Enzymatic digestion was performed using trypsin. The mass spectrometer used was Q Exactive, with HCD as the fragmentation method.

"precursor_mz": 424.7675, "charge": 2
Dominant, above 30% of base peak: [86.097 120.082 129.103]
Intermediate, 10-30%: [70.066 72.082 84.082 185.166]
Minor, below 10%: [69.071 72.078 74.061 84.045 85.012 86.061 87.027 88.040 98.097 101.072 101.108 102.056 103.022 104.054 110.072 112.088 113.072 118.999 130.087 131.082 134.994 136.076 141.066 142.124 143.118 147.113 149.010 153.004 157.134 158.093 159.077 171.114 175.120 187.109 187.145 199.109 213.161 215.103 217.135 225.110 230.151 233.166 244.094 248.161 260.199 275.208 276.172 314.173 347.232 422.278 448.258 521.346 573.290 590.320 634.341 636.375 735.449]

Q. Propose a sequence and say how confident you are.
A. IVDVFKK
Chance of being right: 0.98
Other candidates: none

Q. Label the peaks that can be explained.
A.
V immonium	72.082
K-17 immonium	84.082
L/I immonium	86.097
D immonium	88.040
K immonium	101.108
F immonium	120.082
y(1)-18	129.103
y(1)-17	130.087
y(1)	147.113
a(2)	185.166
int(VD-28)	187.109
b(2)	213.161
int(VD)	215.103
y(2)	275.208
int(FK)	276.172
int(VDV)	314.173
y(3)	422.278
y(4)	521.346
y(5)	636.375
y(6)	735.449

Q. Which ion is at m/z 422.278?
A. At m/z 422.278 the ion is y(3), which denotes the last 3 residues (FKK), charge 1+.

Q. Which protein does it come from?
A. LL-diaminopimelate aminotransferase (dapC, Q1Q3U7, Kuenenia stuttgartiensis), residues 255 to 261.